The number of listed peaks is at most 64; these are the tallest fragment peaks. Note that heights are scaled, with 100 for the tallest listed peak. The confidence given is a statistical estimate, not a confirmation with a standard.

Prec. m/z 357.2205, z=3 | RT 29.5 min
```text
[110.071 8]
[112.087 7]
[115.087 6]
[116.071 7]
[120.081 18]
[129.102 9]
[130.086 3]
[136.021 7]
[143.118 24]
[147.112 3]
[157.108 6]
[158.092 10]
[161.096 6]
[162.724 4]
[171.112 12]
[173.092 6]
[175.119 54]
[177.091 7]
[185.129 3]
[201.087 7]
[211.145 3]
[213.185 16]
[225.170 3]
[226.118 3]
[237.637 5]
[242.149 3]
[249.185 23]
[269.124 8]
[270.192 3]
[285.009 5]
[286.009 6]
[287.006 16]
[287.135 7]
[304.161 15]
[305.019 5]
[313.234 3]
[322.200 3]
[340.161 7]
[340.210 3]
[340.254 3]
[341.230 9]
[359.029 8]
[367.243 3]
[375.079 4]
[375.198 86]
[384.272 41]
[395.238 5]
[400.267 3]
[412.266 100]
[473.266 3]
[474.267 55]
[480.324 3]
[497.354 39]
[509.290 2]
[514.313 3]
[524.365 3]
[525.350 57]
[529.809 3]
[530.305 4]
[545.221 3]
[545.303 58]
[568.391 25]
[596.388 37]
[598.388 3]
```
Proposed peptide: RLAAIAVAER
Confidence: 99%
Alternatives: none
Error: -0.7 ppm
Protein match: 3'-5' RNA helicase YTHDC2 (YTHDC2, Q9H6S0)
Location: 250-259
Taxon: Homo sapiens
Observed mass: 1068.640 Da
Stretches of unproven order: R1-L2
Annotated peaks:
ion	m/z
Imm-R-NH3	112.087
int(AV-CO)	143.118
y1-H2O	157.108
y1-NH3	158.092
int(AV)	171.112
int(AE-CO)	173.092
y1	175.119
int(LA)	185.129
int(AE)	201.087
y4^2	237.637
int(AVA)	242.149
b2	270.192
y2-NH3	287.135
y2	304.161
a3	313.234
b3	341.230
y3	375.198
a4	384.272
b4-NH3	395.238
b4	412.266
y4	474.267
a5	497.354
b5	525.350
y5	545.303
a6	568.391
b6	596.388

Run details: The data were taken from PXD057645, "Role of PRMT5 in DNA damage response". The biological material was derived from Homo sapiens. The sample: treatment: untreated. Digested with trypsin. These are HCD spectra acquired on Orbitrap Exploris 240.